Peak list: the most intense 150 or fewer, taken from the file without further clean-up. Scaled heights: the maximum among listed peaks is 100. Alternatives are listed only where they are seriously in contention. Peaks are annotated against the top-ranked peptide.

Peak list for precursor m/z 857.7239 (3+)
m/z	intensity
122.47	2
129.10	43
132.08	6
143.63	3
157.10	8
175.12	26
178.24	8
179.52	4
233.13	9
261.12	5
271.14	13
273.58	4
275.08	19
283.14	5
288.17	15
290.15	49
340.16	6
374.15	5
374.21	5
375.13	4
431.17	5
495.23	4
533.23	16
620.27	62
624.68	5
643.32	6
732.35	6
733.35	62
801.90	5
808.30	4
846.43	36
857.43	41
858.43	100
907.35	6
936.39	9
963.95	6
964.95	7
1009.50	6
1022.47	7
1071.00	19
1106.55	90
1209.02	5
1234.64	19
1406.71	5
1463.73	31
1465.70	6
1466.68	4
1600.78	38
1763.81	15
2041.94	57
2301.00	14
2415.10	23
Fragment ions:
* 175.12 = y1+
* 290.15 = y2+
* 533.23 = y5+
* 620.27 = y6+
* 733.35 = y7+
* 846.43 = y8+
* 1009.50 = y9+
* 1106.55 = y10+
* 1234.64 = y11+
* 1406.71 = y13+
* 1463.73 = y14+
* 732.35 = y14++
* 1600.78 = y15+
* 1763.81 = y16+
* 963.95 = y17++
* 2041.94 = y18+
* 1071.00 = y19++
* 2301.00 = y20+
* 2415.10 = y21+
* 157.10 = b2+
* 271.14 = b3+
* 431.17 = b4+
* 129.10 = a2+
* 233.13 = internal PY-CO
* 261.12 = internal PY
* 275.08 = internal NC[Carbamidomethyl]
* 374.21 = internal PYL
* 375.13 = internal C[Carbamidomethyl]VD
Top candidate: GVNC[Carbamidomethyl]VDYYHGGDKPYLISGADDR
Confidence in the match: firm, 99%
Modifications: carbamidomethylation on C4
Chemical formula: C111H163N31O38S
Precursor mass error: +0.1 ppm
Bonds covered: 18 of 22
Measured neutral mass: 2570.150 Da
Residues the ladder does not order: G1-V2, G11-D12, G19-D21

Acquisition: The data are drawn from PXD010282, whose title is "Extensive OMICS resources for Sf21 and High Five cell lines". The study covers Spodoptera frugiperda and Trichoplusia ni. The sample: strain: High Five; material: cells; extract: tryptic peptides, high pH reversed-phase prefractionated; method: MaxQuant Andromeda peak list, HCD FTMS. Proteins were digested with trypsin. Note that fragments of known charge are reported as if singly charged.